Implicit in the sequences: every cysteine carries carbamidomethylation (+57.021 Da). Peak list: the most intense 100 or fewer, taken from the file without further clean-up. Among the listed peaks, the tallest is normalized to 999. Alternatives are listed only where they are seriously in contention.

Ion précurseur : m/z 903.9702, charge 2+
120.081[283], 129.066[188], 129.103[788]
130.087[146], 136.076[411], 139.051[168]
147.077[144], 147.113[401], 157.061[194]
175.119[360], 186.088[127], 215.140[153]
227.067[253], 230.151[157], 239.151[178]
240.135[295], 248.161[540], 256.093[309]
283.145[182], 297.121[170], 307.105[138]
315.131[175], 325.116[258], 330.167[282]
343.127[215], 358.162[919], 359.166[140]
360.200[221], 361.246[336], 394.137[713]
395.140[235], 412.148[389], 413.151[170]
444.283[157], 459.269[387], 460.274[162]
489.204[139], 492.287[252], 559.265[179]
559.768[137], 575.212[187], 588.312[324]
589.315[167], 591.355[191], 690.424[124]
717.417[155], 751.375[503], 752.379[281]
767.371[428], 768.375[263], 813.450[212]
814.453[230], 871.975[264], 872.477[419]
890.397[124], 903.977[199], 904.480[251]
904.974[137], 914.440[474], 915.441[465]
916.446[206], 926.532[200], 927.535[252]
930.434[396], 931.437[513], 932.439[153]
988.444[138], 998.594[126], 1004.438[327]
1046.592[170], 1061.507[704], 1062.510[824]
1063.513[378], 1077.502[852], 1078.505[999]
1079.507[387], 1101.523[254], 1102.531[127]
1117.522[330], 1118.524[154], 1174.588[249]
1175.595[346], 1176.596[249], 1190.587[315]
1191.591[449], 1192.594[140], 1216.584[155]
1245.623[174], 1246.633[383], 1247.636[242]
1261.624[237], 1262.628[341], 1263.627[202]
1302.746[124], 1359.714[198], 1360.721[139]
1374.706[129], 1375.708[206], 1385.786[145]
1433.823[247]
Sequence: (ac)-SDLM(ox)QKENIVVMLTK (very strong)
Molecular formula: C77H135N19O26S2 | Calculated mass: 1805.9267 Da | Bonds covered: 11 of 14 | Neutral mass: 1805.926 Da | Stretches of unproven order: S1-L3, Q5-K6
Identified fragments:
y1: 147.11
y2: 248.16
y3: 361.25
y4: 492.29
y5: 591.36
y6: 690.42
y9: 1046.59
y11: 1302.75
b3: 358.16
b7: 890.40
b8: 1004.44
b9: 1117.52
b9^2+: 559.27
b10: 1216.58
y1-18: 129.10
y1-17: 130.09
y2-18: 230.15
y12-64: 1385.79
b2-18: 227.07
a3: 330.17
prec-64^2+: 871.98
prec^2+: 903.98
b3 13C: 359.17
b9^2+ 13C: 559.77
prec-64^2+ 13C: 872.48
prec^2+ 13C: 904.48
prec^2+ 13C2: 904.97
b9 13C: 1118.52

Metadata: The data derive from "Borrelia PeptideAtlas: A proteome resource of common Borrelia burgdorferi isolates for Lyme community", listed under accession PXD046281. Source species: Borreliella burgdorferi. Sample details: run type: fraction series; strain: B31-5A4; extract: total proteome, high pH reversed-phase fractionation; fraction: fraction 7.